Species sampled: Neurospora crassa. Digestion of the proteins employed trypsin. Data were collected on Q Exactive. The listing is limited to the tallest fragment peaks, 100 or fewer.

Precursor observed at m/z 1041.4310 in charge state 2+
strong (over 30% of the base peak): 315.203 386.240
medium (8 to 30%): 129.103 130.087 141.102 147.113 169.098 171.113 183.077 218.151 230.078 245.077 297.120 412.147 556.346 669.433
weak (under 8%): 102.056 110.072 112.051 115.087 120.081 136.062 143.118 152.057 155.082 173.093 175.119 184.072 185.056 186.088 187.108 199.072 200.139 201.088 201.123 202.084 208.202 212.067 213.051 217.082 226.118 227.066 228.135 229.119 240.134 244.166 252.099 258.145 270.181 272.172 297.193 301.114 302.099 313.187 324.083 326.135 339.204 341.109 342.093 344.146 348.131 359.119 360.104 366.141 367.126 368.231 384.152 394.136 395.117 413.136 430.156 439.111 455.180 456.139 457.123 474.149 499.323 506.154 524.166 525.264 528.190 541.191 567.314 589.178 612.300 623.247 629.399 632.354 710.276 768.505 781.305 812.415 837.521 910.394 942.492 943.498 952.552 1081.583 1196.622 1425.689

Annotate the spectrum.
a1 102.056, y1-H2O 129.103, y1-NH3 130.087, internal-AP-CO 141.102, internal-LG-CO 143.118, y1 147.113, internal-AP 169.098, internal-LG 171.113, a2 173.093, b2-H2O 183.077, internal-AN 186.088, y2-H2O 200.139, b2 201.088, y2-NH3 201.123, internal-ND-CO 202.084, internal-DE-CO 217.082, y2 218.151, internal-DE-H2O 227.066, internal-ND 230.078, internal-APA 240.134, internal-DE 245.077, internal-VLG 270.181, b3-H2O 297.120, y3-H2O 297.193, internal-AND 301.114, y3 315.203, internal-GLAP 339.204, internal-NDE-H2O 341.109, internal-DED-H2O 342.093, internal-NDE 359.119, internal-DED 360.104, y4-H2O 368.231, y4 386.240, b4-H2O 412.147, b4-NH3 413.136, b4 430.156, internal-NDED 474.149, y5 499.323, b5-H2O 541.191, y6 556.346, y7 669.433, y8 768.505, y9-H3PO4 837.521, y10-H3PO4 952.552, y11-H3PO4 1081.583, y12-H3PO4 1196.622, y14-H3PO4 1425.689

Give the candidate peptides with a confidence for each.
{"EANDEDNDEDS(ph)VLGLAPAK": "99%"}

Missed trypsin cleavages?
None.

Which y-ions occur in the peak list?
y1, y2, y3, y4, y5, y6, y7 and y8.

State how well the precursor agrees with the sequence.
From the calculated m/z, 1041.4310, an error of 0.0 ppm follows.

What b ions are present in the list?
b2 and b4.